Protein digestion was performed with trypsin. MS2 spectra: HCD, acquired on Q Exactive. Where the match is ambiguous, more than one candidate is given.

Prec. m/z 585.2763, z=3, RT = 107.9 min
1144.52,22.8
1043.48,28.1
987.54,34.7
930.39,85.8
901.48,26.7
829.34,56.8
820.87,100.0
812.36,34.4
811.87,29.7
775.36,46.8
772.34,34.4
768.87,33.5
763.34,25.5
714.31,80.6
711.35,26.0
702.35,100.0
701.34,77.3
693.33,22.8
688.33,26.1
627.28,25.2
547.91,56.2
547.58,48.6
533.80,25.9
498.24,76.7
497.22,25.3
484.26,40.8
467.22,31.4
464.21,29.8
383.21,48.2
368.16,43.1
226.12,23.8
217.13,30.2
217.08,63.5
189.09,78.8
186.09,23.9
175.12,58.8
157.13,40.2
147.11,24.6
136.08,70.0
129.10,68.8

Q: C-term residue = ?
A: It is arginine (R).

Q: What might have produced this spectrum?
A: {"IPFDHTLTDSEDAHR": 0.99}

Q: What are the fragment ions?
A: 175.12: y1, 189.09: internal-TD-28, 217.08: internal-TD, 383.21: y3, 467.22: internal-DHTL, 497.22: internal-PFDH, 498.24: y4, 547.58: y14^3, 547.91: y14^3 isotope, 627.28: y5, 693.33: b6-18, 711.35: b6, 714.31: y6, 763.34: y13-18^2, 772.34: y13^2, 811.87: y14-18^2, 812.36: y14-18^2 isotope, 820.87: y14^2, 829.34: y7, 930.39: y8, 1043.48: y9, 1144.52: y10